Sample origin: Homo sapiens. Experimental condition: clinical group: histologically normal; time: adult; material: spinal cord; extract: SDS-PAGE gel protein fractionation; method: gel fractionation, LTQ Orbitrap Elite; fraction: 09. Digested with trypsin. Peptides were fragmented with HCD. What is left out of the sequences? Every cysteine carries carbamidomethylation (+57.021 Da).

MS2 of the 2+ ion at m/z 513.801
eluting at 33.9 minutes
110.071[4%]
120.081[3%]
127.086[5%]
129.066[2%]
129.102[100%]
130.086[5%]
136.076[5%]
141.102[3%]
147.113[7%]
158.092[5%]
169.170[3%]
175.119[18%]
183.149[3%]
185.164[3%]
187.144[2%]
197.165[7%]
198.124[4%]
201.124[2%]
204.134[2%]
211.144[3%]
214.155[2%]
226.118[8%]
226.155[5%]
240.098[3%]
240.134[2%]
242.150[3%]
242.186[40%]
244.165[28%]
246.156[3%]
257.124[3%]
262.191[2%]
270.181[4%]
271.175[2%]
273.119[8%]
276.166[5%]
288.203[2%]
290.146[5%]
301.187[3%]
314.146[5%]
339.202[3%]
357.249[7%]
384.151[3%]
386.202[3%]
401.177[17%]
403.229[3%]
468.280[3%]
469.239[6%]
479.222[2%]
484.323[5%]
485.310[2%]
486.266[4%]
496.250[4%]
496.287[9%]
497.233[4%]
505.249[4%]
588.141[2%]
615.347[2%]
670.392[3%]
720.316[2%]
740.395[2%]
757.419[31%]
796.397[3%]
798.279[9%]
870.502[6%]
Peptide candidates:
1) [+43.0058]-IISGQQLPK, near certain, 99%
Mods: carbamylation on the N-terminus
Chemical formula: C45H79N13O14
Share of listed intensity explained: 64%
Bonds covered: 7 of 8
Observed mass: 1025.587 Da
Labelled peaks: 129.102 a1, 130.086 y1-NH3, 147.113 y1, 183.149 int(LP-CO), 201.124 int(IS), 211.144 int(LP), 214.155 int(QL-CO), 226.155 y2-H2O, 242.150 int(QL), 242.186 a2, 244.165 y2, 257.124 int(QQ), 270.181 b2, 273.119 int(SGQ), 314.146 int(GQQ), 339.202 b3-H2O, 357.249 y3, 386.202 int(ISGQ), 401.177 int(SGQQ), 468.280 y4-NH3, 485.310 y4, 670.392 y6, 740.395 y7-NH3, 757.419 y7, 870.502 y8